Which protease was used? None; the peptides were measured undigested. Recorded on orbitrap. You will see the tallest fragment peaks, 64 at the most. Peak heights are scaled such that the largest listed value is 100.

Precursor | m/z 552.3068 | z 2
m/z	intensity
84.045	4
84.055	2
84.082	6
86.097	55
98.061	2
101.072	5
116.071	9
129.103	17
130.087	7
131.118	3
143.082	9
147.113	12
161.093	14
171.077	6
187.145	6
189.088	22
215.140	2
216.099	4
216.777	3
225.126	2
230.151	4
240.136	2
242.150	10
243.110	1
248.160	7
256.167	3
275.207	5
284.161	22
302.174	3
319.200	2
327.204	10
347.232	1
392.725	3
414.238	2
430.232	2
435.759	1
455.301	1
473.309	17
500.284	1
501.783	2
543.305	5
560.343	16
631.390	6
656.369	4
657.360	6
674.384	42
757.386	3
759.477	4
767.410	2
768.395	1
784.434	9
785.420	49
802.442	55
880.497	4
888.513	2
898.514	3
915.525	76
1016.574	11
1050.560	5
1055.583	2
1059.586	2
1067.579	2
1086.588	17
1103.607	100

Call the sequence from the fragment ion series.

For the precursor at m/z 552.3068 in charge state 2+, the neutral mass is 1102.599 Da.

Stepping through the y ions from the C-terminus, beginning from water plus a proton (19.018):
y1 147.113: +128.095 = K
y2 275.207: +128.094 = K
y4 473.309: +198.102 = a gap that fits P + T (order open)
y5 560.343: +87.034 = S
y6 674.384: +114.041 = N
y7 802.442: +128.058 = Q
y8 915.525: +113.083 = L/I
y9 1016.574: +101.049 = T
How far from the last y ion to MH+? 87.03 = S

b-ion ladder, read starting at the N-terminus, from a single proton (1.007):
b2 189.088: +188.081 = a gap that fits G + M, or S + T (order open)
b3 302.174: +113.086 = L/I
b4 430.232: +128.058 = Q

That gives STLQNS[198.102]KK; these steps do not settle the rest. I and L are not distinguished.

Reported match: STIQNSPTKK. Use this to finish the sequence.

PT accounts for the 198.102 gap (calc. 198.100).
Peptide mass: 1102.598 Da (calculated).

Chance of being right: 99%
Fragment matches: 147.113 -> y1; 275.207 -> y2; 473.309 -> y4; 560.343 -> y5; 674.384 -> y6; 802.442 -> y7; 915.525 -> y8; 1016.574 -> y9; 189.088 -> b2; 302.174 -> b3; 430.232 -> b4; 129.103 -> y1-H2O; 130.087 -> y1-NH3; 455.301 -> y4-H2O; 656.369 -> y6-H2O; 657.360 -> y6-NH3; 784.434 -> y7-H2O; 785.420 -> y7-NH3; 392.725 -> y7-H2O++; 500.284 -> y9-NH3++; 171.077 -> b2-H2O; 284.161 -> b3-H2O; 161.093 -> a2; 543.305 -> prec-H2O++; 1103.607 -> prec; 187.145 -> int(TI-CO); 215.140 -> int(TI); 230.151 -> int(TK); 242.150 -> int(IQ); 243.110 -> int(QN); 327.204 -> int(PTK); 414.238 -> int(SPTK); 84.045 -> Q-NH3 immonium; 84.082 -> K-NH3 immonium; 86.097 -> L/I immonium; 101.072 -> Q immonium